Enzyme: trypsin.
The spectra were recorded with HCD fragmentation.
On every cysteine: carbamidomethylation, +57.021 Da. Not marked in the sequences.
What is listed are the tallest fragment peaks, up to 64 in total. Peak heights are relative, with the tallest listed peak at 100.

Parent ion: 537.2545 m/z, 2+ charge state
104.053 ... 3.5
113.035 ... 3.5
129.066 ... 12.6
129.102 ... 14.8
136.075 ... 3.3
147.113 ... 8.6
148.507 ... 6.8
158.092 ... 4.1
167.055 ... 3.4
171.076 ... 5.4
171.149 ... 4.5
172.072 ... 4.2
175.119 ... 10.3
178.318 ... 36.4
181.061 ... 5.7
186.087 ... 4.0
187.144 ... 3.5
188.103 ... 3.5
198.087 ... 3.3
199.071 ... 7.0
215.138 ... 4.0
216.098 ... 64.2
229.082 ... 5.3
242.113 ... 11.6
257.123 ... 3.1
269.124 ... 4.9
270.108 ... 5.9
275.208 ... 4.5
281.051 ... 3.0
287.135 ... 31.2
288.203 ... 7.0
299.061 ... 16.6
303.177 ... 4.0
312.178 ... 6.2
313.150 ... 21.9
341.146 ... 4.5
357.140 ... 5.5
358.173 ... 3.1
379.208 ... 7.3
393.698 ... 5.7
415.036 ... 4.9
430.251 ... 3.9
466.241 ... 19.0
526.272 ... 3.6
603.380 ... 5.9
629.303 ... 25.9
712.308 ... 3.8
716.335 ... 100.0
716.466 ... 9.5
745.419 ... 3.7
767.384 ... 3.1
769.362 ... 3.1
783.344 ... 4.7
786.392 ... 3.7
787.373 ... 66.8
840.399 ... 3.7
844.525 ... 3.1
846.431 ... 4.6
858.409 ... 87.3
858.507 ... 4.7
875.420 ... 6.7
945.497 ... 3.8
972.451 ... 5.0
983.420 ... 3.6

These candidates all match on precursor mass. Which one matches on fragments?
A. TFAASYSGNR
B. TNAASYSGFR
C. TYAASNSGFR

B.

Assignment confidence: 99%
Fragment matches: 716.335: y6, 858.409: y8, 787.373: y7, 216.098: b2, 287.135: b3, 629.303: y5, 466.241: y4, 175.119: y1, 379.208: y3, 199.071: b2-17, 270.108: b3-17, 972.451: y9, 269.124: b3-18, 341.146: b4-17, 158.092: y1-17, 186.087: int NA, 840.399: y8-18, 188.103: a2, 198.087: b2-18, 136.075: Y immonium, 769.362: y7-18, 358.173: b4, 257.123: int NAA